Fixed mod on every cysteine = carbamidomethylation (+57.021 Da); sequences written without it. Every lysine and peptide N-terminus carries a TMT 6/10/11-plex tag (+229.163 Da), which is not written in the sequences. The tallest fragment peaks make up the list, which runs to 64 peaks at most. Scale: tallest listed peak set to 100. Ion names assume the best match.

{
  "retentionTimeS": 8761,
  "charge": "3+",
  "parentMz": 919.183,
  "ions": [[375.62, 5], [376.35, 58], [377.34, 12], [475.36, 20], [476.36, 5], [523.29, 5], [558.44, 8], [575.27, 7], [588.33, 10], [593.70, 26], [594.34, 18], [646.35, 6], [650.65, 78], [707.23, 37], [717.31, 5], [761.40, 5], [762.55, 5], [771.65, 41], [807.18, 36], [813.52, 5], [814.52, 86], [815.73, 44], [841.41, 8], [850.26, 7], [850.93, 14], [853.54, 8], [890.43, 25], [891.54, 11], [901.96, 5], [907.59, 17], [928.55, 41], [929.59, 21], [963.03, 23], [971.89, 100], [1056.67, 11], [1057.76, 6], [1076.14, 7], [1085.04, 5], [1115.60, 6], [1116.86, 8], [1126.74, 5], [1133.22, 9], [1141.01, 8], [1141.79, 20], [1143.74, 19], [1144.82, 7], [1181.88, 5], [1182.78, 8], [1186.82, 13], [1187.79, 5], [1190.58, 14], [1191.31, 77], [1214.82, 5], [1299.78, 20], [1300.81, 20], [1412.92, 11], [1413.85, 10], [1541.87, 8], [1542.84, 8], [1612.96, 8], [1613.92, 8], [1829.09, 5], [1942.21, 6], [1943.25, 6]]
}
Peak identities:
m/z 376.35: y1 +K
m/z 475.36: y2 +V
m/z 588.33: y3 +L
m/z 814.52: y5 +PE
m/z 928.55: y6 +N
m/z 1056.67: y7 +Q
m/z 1143.74: y8 +S
m/z 1214.82: y9 +A
m/z 646.35: b4
m/z 761.40: b5 +D
m/z 890.43: b6 +E
m/z 1115.60: b8 +PQ
m/z 1186.82: b9 +A
m/z 1299.78: b10 +I
m/z 650.65: b10²⁺
m/z 1412.92: b11 +L
m/z 707.23: b11²⁺
m/z 1541.87: b12 +E
m/z 771.65: b12²⁺
m/z 1612.96: b13 +A
m/z 807.18: b13²⁺
m/z 850.93: b14²⁺ +S
m/z 1942.21: b16 +QN
m/z 971.89: b16²⁺
m/z 1126.74: y8-NH3
m/z 762.55: b12-H2O²⁺
m/z 1190.58: b20²⁺ or y20²⁺
m/z 891.54: b6 M+1
m/z 929.59: y6 M+1
m/z 1057.76: y7 M+1
m/z 1144.82: y8 M+1
m/z 1187.79: b9 M+1
m/z 1300.81: b10 M+1
m/z 1413.85: b11 M+1
m/z 1542.84: b12 M+1
m/z 1613.92: b13 M+1
m/z 1943.25: b16 M+1
Top hit: FVVADEPQAILEASQNPELVK, almost certain
Calculated monoisotopic mass: 2754.5209 Da; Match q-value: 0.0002; From protein: Dynein heavy chain 5 (PAPYR_5946, A0ABQ8UM14); Location: 211-231; Stretches of unproven order: F1-A4, P7-Q8, P17-E18

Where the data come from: Taxon: Paratrimastix pyriformis. Sample conditions: material: cells; tmt channels: differential centrifugation subcellular fractions (LOPIT). Proteins were cut into peptides with trypsin. Fragmentation: CID; instrument: Orbitrap Fusion. The fragment scans are low resolution (about ±0.5 m/z).